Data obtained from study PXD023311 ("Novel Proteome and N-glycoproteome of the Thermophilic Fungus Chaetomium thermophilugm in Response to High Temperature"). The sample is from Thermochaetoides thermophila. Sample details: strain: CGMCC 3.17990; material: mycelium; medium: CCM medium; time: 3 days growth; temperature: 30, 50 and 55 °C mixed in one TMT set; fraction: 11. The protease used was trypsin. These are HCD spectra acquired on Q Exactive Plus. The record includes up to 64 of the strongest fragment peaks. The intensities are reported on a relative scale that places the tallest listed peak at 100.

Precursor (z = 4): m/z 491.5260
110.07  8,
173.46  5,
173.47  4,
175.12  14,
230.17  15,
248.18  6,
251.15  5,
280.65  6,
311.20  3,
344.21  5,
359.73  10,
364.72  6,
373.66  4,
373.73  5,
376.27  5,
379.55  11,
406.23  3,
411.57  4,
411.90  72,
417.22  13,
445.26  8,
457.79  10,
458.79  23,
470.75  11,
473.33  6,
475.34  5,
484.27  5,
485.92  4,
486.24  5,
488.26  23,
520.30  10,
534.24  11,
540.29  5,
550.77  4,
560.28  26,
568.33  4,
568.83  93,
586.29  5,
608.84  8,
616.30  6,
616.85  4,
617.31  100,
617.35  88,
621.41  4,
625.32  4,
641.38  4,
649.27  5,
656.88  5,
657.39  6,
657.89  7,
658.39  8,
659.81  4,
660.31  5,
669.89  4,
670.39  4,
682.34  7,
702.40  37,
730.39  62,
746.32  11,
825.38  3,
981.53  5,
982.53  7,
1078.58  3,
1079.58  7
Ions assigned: 110.07 = imm. H, 175.12 = y1, 230.17 = cleaved tag, 344.21 = b1, 379.55 = y9 3+, 411.90 = y10 3+, 417.22 = y4, 445.26 = b2, 488.26 = y5, 520.30 = y8 2+, 560.28 = b3, 568.83 = y9 2+, 608.84 = y10-NH3 2+, 617.31 = b4, 617.35 = y10 2+, 625.32 = y6, 641.38 = b8 2+, 669.89 = b9 2+, 670.39 = b9 2+ 13C, 682.34 = y7, 702.40 = y12 2+, 730.39 = b5
Sequences that fit:
1. (tmt)-NTDGLPPK(tmt)GHAAGNR, 0.99
Modifications: a TMT 6/10/11-plex tag on the N-terminus and a TMT 6/10/11-plex tag on K8 | Formula: C78[13C]8H141N25[15N]2O25 | Calculated mass: 1962.0801 Da | Error: -2.6 ppm | Explained intensity: 71% | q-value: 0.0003 | Source protein: Hyaluronan/mRNA-binding protein domain-containing protein (CTHT_0022330, G0S428) | Protein positions: 38-52 | Taxon: Chaetomium thermophilum | Precursor neutral mass: 1962.075 Da | Order not fixed by the main ion series: A12-N14